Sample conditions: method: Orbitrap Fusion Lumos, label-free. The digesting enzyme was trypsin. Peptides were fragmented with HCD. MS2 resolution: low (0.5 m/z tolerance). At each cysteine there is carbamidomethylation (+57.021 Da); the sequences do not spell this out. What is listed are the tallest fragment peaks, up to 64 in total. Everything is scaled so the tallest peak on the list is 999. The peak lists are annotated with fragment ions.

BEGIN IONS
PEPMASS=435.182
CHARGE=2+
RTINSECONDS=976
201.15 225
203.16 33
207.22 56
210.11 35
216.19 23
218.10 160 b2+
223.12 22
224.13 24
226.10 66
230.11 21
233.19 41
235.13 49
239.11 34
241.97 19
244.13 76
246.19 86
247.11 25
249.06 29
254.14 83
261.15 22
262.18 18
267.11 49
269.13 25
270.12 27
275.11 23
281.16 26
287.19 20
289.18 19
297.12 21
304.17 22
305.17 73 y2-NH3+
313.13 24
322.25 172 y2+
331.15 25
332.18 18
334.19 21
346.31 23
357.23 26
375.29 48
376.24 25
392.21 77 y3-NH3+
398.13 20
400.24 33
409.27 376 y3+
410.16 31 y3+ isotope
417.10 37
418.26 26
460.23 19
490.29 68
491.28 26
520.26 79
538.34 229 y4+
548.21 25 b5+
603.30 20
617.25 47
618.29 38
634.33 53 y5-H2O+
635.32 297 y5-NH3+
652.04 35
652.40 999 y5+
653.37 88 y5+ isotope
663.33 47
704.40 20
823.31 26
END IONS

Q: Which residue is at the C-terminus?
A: R = arginine.

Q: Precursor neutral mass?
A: The value is 868.349 Da, the product of (m/z − 1.00728) and 2.

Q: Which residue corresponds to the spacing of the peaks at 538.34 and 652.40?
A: The gap comes to 114.06. The residue that fits is asparagine (N), residue mass 114.04.

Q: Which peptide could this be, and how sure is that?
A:
* GCNESFR (probable)

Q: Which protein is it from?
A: Partitioning defective 3 homolog (PARD3, Q8TEW0), residues 920 to 926; the same sequence is also encoded elsewhere (other genes: 1).

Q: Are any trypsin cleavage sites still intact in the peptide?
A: It has none.

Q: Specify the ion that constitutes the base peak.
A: The ion observed at m/z 652.40 is y5+. It represents the last 5 residues (NESFR), charge 1+.